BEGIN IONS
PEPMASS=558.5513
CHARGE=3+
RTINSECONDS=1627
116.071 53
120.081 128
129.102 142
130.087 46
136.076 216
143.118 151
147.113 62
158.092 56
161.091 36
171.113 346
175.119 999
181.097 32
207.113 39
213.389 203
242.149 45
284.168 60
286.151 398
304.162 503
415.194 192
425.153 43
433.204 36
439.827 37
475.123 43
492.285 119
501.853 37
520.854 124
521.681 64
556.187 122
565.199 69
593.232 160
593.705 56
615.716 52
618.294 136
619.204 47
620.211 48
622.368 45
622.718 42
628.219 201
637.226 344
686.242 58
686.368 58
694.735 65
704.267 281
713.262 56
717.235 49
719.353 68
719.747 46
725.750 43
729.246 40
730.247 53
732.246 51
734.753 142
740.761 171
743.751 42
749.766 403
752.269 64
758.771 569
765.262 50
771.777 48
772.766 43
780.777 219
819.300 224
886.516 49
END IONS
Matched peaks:
175.119 y1 +R
304.162 y2 +E
433.204 y3 +E
593.232 y4 +C[+57.0215]
521.681 y8++
565.199 y9++ +S
615.716 y10++ +T
752.269 y13++ +ADS
780.777 y14++ +G
520.854 y14+++
171.113 b2 +IG
242.149 b3 +A
158.092 y1-NH3
286.151 y2-H2O
415.194 y3-H2O
556.187 y9-H2O++
743.751 y13-NH3++
771.777 y14-H2O++
143.118 a2
Ranking:
#1 IGADSTSAPNEC[+57.0215]EER and a calcium ion in place of two protons (+37.947 Da), position not fixed by the fragments | 0.90

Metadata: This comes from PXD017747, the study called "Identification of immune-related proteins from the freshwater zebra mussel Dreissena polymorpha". Organism(s): Dreissena polymorpha. Digestion protease: trypsin. Instrument: Q Exactive HF.